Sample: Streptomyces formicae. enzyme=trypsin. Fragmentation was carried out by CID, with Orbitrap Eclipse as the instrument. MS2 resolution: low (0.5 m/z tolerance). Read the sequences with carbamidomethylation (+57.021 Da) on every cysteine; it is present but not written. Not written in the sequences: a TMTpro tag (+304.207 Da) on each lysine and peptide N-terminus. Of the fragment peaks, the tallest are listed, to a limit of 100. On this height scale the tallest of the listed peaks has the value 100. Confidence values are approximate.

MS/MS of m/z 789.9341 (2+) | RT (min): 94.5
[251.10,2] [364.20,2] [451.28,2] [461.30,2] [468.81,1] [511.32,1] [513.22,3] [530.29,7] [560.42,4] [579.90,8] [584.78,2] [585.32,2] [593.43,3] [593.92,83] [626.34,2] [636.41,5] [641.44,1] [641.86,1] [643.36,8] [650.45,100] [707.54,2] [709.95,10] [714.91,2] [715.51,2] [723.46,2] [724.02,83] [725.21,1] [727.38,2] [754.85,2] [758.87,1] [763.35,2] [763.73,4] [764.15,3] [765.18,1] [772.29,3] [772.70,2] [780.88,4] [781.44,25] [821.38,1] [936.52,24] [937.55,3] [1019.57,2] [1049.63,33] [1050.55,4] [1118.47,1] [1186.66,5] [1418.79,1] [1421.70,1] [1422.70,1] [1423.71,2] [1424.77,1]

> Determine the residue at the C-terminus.
Asparagine [N].

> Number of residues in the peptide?
Number of residues: 11.

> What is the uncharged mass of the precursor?
Neutral mass = 2 × (m/z − 1.00728) = 1577.854 Da.

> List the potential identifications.
GVVFNDLHLFN
Confidence: 0.99

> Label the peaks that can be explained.
b2+ 461.30
y4-NH3+ 513.22
y4+ 530.29
b3+ 560.42
b8++ 593.92
y5-NH3+ 626.34
y5+ 643.36
b9++ 650.45
b4+ 707.54
b10++ 724.02
parent-H2O++ 780.88
b6+ 936.52
b6+ isotope 937.55
b7+ 1049.63
b7+ isotope 1050.55
b8+ 1186.66

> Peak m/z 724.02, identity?
Peak at m/z 724.02, assigned b10++: the first 10 residues (GVVFNDLHLF), charge 2+.